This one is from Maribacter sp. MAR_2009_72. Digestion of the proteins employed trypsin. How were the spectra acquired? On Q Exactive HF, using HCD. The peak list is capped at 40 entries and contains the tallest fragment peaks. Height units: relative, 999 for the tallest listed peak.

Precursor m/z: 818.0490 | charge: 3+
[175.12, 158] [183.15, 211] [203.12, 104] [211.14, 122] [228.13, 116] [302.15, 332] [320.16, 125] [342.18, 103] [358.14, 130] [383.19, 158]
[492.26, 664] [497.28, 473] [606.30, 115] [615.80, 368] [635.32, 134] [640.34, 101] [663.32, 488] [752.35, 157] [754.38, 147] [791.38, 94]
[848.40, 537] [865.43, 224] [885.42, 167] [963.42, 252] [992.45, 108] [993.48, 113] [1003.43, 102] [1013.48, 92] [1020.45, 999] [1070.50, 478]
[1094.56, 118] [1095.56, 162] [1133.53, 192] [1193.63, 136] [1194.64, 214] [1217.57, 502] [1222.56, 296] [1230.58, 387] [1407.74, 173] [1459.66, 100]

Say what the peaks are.
m/z 1020.45: y10
m/z 492.26: y4
m/z 848.40: y8
m/z 663.32: y6
m/z 1230.58: y12
m/z 615.80: y12++
m/z 302.15: b5-H2O++
m/z 1222.56: b11
m/z 963.42: y9
m/z 865.43: b7
m/z 183.15: PL-CO internal
m/z 1133.53: y11
m/z 175.12: y1
m/z 383.19: GDPL internal
m/z 752.35: b6
m/z 358.14: QGGD internal
m/z 211.14: PL internal
m/z 606.30: y5
m/z 993.48: b8
m/z 203.12: a2
m/z 1003.43: y10-NH3
m/z 1459.66: y15
m/z 791.38: y7

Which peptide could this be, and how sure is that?
VMKDFMIQGGDPLGN(deam)GQGNPGYR
How sure: 0.99